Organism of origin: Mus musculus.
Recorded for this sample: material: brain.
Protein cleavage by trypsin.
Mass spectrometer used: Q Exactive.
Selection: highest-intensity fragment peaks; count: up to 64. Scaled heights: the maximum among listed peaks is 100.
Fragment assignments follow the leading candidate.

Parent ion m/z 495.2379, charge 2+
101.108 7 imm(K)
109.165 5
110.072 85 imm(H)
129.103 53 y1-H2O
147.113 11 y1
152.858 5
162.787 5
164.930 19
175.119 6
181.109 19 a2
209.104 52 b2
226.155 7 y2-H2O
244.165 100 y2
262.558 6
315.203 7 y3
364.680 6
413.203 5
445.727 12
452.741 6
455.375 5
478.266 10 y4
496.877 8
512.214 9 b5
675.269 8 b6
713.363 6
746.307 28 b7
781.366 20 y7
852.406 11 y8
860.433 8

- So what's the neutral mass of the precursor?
  988.461 Da; that is (m/z − 1.00728) times 2.

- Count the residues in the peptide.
  A total of 9 residues.

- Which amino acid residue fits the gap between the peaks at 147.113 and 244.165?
  Peak-to-peak difference 97.052; matches proline (P), residue mass 97.053.

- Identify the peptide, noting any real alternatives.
  HASTDYAPK, confident, 99%

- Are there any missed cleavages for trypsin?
  None present.

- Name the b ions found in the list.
  b2, b5, b6 and b7.

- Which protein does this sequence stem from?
  S phase cyclin A-associated protein in the ER (Scaper, F8VQ70), residues 775 to 783.

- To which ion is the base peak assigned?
  The ion y2 gives the peak at m/z 244.165; it corresponds to the last 2 residues (PK), charge 1+.